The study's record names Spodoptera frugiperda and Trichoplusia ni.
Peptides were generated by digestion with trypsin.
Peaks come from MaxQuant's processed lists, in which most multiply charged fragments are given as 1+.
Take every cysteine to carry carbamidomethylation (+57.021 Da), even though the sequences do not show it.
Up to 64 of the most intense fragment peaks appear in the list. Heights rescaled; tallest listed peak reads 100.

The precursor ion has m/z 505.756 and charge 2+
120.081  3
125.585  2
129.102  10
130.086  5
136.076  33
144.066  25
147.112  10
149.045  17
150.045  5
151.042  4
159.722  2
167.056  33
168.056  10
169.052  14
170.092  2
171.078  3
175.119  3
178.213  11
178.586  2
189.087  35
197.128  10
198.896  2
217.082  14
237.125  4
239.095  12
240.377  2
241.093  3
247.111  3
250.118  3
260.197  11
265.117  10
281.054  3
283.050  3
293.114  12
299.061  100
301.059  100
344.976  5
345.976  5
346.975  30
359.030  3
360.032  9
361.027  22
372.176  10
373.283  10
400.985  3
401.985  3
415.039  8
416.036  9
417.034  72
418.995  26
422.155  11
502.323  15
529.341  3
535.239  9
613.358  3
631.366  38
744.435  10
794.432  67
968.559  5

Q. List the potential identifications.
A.
  DTYEELLK - 99%

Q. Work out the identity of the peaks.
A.
y1 +K	147.112
y2 +L	260.197
y3 +L	373.283
y4 +E	502.323
y5 +E	631.366
y6 +Y	794.432
b2 +DT	217.082
y1-18	129.102
y1-17	130.086
y5-18	613.358
a2	189.087
int. EEL	372.176
int. YEE	422.155
int. YEEL	535.239
imm Y	136.076

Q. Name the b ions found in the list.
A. b2.

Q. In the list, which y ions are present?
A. y1, y2, y3, y4, y5 and y6.

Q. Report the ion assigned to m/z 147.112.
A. The ion y1 gives the peak at m/z 147.112; it corresponds to the last residue (K), charge 1+.